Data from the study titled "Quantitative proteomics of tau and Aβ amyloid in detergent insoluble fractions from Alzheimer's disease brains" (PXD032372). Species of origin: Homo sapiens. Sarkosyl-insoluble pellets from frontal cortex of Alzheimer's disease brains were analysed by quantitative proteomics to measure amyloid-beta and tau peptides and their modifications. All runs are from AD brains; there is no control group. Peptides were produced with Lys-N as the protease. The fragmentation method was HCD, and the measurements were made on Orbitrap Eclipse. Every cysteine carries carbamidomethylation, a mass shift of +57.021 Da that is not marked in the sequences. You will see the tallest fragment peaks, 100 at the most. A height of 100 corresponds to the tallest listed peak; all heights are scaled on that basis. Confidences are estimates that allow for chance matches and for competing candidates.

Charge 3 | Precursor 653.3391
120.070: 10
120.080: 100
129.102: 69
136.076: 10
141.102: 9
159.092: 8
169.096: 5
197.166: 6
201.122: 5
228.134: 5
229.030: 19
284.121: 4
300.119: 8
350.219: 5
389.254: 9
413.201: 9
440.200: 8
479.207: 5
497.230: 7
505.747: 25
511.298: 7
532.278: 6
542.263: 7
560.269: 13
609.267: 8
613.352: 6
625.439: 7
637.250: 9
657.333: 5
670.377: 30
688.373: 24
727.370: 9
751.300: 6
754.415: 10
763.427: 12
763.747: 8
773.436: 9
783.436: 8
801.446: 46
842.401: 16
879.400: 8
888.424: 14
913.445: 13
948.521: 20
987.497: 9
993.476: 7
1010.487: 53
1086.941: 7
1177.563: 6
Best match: KLFPDSLFPADSEHNKL
Reliability: 99%
Mods: none; Calculated monoisotopic mass: 1956.9945 Da; Precursor error: +0.5 ppm; Intensity explained: 56%; Backbone bonds with an ion: 8 of 16; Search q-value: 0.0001; Taxon: Homo sapiens; Order not fixed by the main ion series: K1-F3, P4-S6, S12-E13, H14-L17
Peak assignments: 511.298 (y4); 727.370 (y6); 842.401 (y7); 913.445 (y8); 1010.487 (y9); 505.747 (y9(2+)); 389.254 (b3); 688.373 (b6); 801.446 (b7); 948.521 (b8); 993.476 (y9-17); 497.230 (y9-17(2+)); 783.436 (b7-18); 141.102 (internal PA-28); 169.096 (internal PA); 201.122 (internal SL); 284.121 (internal PAD); 300.119 (internal PDS); 413.201 (internal PDSL); 560.269 (internal PDSLF); 120.080 (immonium F)